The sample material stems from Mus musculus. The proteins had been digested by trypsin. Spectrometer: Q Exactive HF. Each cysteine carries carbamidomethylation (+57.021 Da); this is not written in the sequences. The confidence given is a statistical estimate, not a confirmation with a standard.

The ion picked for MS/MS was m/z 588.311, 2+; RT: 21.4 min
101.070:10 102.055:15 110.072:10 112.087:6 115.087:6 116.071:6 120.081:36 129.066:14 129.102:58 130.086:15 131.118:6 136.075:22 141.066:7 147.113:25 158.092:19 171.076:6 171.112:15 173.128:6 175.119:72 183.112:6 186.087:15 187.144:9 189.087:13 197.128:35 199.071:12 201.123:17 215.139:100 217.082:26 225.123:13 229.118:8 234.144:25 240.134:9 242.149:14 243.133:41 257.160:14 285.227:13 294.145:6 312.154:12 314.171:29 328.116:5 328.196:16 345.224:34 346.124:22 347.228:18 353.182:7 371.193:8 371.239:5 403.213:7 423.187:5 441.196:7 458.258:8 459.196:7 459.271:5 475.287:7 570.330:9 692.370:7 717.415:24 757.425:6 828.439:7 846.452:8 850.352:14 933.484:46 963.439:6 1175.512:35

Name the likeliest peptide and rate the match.
EISEELQISK (99%)

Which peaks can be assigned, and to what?
immonium Q	101.070
a1+	102.055
y1-H2O+	129.102
y1-NH3+	130.086
y1+	147.113
a2+	215.139
b2-H2O+	225.123
y2+	234.144
b2+	243.133
b3-H2O+	312.154
int(SEE-H2O)	328.116
int(SEE)	346.124
y3+	347.228
int(ELQ-H2O)	353.182
int(ELQ)	371.193
b4-H2O+	441.196
y4-NH3+	458.258
y4+	475.287
y6+	717.415
y7-H2O+	828.439
y7+	846.452
y8+	933.484

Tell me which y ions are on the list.
y1, y2, y3, y4, y6, y7 and y8.